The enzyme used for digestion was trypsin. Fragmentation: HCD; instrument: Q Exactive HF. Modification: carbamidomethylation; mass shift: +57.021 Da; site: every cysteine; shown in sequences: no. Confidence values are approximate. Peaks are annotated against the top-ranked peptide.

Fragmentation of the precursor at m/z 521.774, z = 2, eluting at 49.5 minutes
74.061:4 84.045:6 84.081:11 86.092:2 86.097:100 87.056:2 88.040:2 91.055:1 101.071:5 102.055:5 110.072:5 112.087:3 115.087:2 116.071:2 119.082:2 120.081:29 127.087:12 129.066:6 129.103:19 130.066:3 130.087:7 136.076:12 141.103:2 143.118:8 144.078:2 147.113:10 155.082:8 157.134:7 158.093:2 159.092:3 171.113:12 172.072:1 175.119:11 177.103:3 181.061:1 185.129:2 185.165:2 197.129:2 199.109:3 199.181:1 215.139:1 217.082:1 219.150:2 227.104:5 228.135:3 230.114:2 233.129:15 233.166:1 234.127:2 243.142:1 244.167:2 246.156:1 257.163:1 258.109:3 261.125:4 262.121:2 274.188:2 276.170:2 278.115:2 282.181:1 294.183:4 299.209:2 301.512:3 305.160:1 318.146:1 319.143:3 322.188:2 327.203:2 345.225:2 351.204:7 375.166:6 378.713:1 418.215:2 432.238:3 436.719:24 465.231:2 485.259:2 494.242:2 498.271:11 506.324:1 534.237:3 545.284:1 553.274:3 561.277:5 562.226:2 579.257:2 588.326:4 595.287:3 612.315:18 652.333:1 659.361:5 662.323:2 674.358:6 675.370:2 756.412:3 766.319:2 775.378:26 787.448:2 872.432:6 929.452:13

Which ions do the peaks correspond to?
147.113 (y1); 294.183 (y2); 351.204 (y3); 498.271 (y4); 612.315 (y5); 775.378 (y6); 872.432 (y7); 436.719 (y7²⁺); 929.452 (y8); 465.231 (y8²⁺); 171.113 (b2); 129.103 (y1-H2O); 130.087 (y1-NH3); 276.170 (y2-H2O); 595.287 (y5-NH3); 143.118 (a2); 127.087 (GP-CO internal); 155.082 (GP internal); 233.129 (PY-CO internal); 261.125 (PY internal); 262.121 (NF internal); 278.115 (YN internal); 318.146 (GPY internal); 319.143 (NFG internal); 375.166 (PYN internal); 579.257 (PYNFG internal); 84.081 (imm(K-NH3)); 86.097 (imm(L/I)); 87.056 (imm(N)); 120.081 (imm(F)); 136.076 (imm(Y))

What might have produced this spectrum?
IGPYNFGFK
Match probability: 99%

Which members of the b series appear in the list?
b2.

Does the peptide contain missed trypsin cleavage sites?
None were missed.